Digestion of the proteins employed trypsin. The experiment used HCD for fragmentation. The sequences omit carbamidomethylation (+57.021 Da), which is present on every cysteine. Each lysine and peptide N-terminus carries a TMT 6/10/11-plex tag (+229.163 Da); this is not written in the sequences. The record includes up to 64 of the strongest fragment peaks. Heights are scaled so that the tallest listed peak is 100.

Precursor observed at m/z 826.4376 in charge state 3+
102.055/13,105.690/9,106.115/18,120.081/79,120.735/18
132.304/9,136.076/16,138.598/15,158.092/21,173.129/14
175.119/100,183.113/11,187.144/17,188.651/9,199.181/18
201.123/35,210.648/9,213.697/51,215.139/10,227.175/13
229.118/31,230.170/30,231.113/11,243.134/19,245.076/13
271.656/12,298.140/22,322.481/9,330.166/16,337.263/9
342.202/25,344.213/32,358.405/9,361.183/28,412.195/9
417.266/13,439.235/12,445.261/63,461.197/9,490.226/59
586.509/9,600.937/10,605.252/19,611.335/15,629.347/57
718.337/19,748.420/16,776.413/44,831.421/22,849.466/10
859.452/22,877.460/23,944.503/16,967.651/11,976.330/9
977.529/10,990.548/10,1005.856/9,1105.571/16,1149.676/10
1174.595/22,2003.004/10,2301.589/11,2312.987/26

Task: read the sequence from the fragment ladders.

Neutral precursor mass: 2476.291 Da, from m/z 826.4376 at charge 3+.

In the y series, reading runs from the C-terminus and begins at water plus a proton (19.018):
y1 175.119: +156.101 = R
y? 361.183: +186.064 = tentatively W, or A + D, or E + G, order unknown
y? 490.226: +129.043 = E
y? 605.252: +115.026 = D
y? 718.337: +113.085 = L/I
y? 831.421: +113.084 = L/I
y? 944.503: +113.082 = L/I
MH+ - last y ion: 1532.80 = residues left unassigned

Stepping through the b ions from the N-terminus, beginning from a proton (1.007):
b1 344.213: +343.206 = N with the terminal +229.16
b2 445.261: +101.048 = T
b4 629.347: +184.086 = tentatively P + S, order unknown
b5 776.413: +147.066 = F
b6 877.460: +101.047 = T
b7 990.548: +113.088 = L/I
b8 1105.571: +115.023 = D

The complement of y 944.503 lies 428.23 from b 1105.571: residues left unassigned

Sequence with mass gaps: NT[gap 184.086]FTLD[gap 428.23]LLLDE[gap 186.064]R. L = Leu or Ile.

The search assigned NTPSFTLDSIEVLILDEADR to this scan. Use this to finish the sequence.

Gap 184.086 -> PS (184.085)
Gap 428.23 -> SIEV (428.227)
Gap 186.064 -> AD (186.064)
Calculated mass 2476.290 Da; observed 2476.291 Da.

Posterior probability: 0.99
Peak assignments: 175.119 y1, 120.081 F immonium, 445.261 b2, 490.226 y4, 629.347 b4, 776.413 b5, 201.123 int. SI, 344.213 b1, 229.118 int. LD, 230.170 whole tag, 361.183 y3, 342.202 int. IEV, 877.460 b6, 1174.595 b9-H2O, 859.452 b6-H2O, 831.421 y7, 158.092 y1-NH3, 243.134 int. IE, 605.252 y5, 718.337 y6, 199.181 int. LI-CO, 187.144 int. TL-CO, 330.166 int. TLD, 944.503 y8, 1105.571 b8, 748.420 a5, 611.335 b4-H2O, 173.129 int. SI-CO, 102.055 E immonium, 417.266 a2, 227.175 int. LI, 245.076 int. DE, 183.113 int. SI-H2O, 990.548 b7, 215.139 int. TL, 849.466 a6